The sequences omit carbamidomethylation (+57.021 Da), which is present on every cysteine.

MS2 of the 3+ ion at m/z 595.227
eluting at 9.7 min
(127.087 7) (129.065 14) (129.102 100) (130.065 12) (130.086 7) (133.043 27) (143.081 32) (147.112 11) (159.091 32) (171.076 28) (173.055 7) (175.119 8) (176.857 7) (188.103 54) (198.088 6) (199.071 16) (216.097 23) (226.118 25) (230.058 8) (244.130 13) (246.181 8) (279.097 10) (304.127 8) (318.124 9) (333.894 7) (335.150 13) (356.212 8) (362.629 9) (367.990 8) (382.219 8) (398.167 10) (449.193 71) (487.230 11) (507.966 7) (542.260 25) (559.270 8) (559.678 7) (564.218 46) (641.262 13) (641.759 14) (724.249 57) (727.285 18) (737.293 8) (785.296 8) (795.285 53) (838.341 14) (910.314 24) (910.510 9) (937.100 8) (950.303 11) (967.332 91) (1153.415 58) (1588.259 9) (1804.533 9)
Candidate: NTDGDKWGDACDNCR (secure)
PTMs: only the fixed ones; Formula: C68H102N24O29S2; Calculated monoisotopic mass: 1782.6686 Da; Explained intensity: 61%; Backbone bonds with an ion: 12 of 14; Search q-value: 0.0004; Observed mass: 1782.659 Da; Stretches of unproven order: N1-T2, G4-D5
Labelled peaks: 133.043: imm(C(cam)), 159.091: imm(W), 173.055: internal DG, 175.119: y1, 188.103: a2, 198.088: b2-H2O, 199.071: b2-NH3, 216.097: b2, 244.130: internal DK, 318.124: y2-NH3, 335.150: y2, 362.629: y5++, 449.193: y3, 487.230: internal GDKW, 564.218: y4, 641.262: y10++, 641.759: y10++ iso1, 724.249: y5, 727.285: y12++, 795.285: y6, 910.314: y7, 950.303: y8-NH3, 967.332: y8, 1153.415: y9

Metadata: Enzyme used for proteolysis: trypsin. What were the spectra measured on? Q Exactive.